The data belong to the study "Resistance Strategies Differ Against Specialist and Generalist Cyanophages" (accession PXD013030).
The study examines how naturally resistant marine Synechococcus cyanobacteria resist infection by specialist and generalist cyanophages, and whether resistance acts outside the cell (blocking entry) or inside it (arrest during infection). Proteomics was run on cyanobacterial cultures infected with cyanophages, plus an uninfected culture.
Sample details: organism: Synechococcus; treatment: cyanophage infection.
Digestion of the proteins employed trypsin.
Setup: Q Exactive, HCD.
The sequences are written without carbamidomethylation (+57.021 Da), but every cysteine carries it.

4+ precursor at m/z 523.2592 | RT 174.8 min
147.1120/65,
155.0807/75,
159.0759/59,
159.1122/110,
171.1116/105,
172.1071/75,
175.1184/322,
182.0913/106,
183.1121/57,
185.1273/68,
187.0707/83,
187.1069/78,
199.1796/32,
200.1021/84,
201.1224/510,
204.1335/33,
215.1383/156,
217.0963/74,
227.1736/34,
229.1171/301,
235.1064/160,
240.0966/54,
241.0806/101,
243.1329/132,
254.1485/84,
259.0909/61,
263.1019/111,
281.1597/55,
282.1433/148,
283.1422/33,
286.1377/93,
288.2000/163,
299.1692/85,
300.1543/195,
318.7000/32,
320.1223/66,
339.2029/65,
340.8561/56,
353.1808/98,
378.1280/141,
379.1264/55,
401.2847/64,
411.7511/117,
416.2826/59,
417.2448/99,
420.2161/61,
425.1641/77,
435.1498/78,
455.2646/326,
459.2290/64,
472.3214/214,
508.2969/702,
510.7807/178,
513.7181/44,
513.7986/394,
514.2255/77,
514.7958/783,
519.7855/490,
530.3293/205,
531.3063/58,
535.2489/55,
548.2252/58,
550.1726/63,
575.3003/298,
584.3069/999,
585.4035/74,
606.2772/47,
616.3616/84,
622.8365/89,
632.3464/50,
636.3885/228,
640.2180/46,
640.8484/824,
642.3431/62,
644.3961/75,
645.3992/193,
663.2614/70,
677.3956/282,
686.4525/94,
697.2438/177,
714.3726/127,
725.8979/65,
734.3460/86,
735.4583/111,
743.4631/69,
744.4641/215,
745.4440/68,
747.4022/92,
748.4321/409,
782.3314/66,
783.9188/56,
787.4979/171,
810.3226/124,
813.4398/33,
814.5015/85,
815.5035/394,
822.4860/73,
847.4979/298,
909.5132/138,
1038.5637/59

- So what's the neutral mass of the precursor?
  From (m/z − 1.00728) × 4 we get 2089.008 Da.

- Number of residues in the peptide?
  The peptide is 18 residues long.

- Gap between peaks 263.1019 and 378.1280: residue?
  Delta = 115.0261; match: aspartate (D) (residue mass 115.0269).

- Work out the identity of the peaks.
  175.1184 y1 | 508.2969 y4 | 636.3885 y5 | 318.7000 y5^2 | 735.4583 y6 | 822.4860 y7 | 411.7511 y7^2 | 909.5132 y8 | 455.2646 y8^2 | 1038.5637 y9 | 519.7855 y9^2 | 584.3069 y10^2 | 640.8484 y11^2 | 725.8979 y13^2 | 263.1019 b2 | 378.1280 b3 | 640.2180 b5 | 697.2438 b6 | 810.3226 b7 | 510.7807 y9-H2O^2 | 575.3003 y10-H2O^2 | 235.1064 a2 | 782.3314 a7 | 286.1377 int DGL | 320.1223 int FDG | 435.1498 int DFDG

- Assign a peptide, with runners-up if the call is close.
  FDDFDGLLEESSVKPVHR
ID confidence: 0.99